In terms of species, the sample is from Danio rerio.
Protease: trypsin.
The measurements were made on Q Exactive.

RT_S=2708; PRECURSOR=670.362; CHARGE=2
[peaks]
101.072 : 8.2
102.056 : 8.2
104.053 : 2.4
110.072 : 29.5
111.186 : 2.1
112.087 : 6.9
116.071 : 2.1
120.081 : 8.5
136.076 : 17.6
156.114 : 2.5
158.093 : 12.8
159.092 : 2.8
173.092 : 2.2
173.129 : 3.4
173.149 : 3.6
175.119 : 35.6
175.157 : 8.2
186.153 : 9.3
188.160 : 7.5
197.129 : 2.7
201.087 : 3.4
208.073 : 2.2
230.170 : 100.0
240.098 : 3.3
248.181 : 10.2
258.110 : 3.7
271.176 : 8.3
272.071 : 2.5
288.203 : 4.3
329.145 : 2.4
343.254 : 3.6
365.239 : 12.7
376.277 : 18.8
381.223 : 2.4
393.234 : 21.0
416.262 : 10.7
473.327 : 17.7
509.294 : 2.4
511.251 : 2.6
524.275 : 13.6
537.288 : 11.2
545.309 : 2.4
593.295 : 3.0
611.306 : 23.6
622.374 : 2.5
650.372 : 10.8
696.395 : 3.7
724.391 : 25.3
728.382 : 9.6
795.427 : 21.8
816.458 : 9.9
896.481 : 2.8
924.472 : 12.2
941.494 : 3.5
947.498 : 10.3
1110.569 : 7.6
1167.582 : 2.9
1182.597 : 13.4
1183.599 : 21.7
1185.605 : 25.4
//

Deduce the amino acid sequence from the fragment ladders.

The neutral mass calculated from the precursor m/z 670.362 and charge 2+ is 1338.709 Da.

In the y series, reading runs from the C-terminus and begins at water plus a proton (19.018):
y1 175.119: +156.101 = R
y2 288.203: +113.084 = L/I
y3 416.262: +128.059 = Q
y4 545.309: +129.047 = E
y ion 816.458: +271.149 = an open gap
y ion 947.498: +131.040 = M
From the last y ion up to MH+: 392.22 = Y with the terminal +229.16

The b series is read from the N-terminus and starts from a proton (1.007):
b1 393.234: +392.227 = Y with the terminal +229.16
b2 524.275: +131.041 = M
b3 611.306: +87.031 = S
b4 724.391: +113.085 = L/I
b5 795.427: +71.036 = A
b6 924.472: +129.045 = E
Subtracting water and the last b ion from MH+: 397.23 = an open gap

Answer: the peptide is (+229.16)-YMSLAEQLR, with calculated mass 1338.717 Da. The steps do not tell L from I, so the letters chosen there are not shown by the ladders.

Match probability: 0.99
Peak identities: imm. Q at 101.072; imm. E at 102.056; imm. M at 104.053; imm. R-17 at 112.087; imm. Y at 136.076; y1-17 at 158.093; y1 at 175.119; intact tag at 230.170; y2-17 at 271.176; y2 at 288.203; int AEQ at 329.145; a1 at 365.239; b1 at 393.234; y3 at 416.262; b2 at 524.275; y4 at 545.309; b3-18 at 593.295; b3 at 611.306; a4 at 696.395; b4 at 724.391; b5 at 795.427; y7 at 816.458; a6 at 896.481; b6 at 924.472; y8 at 947.498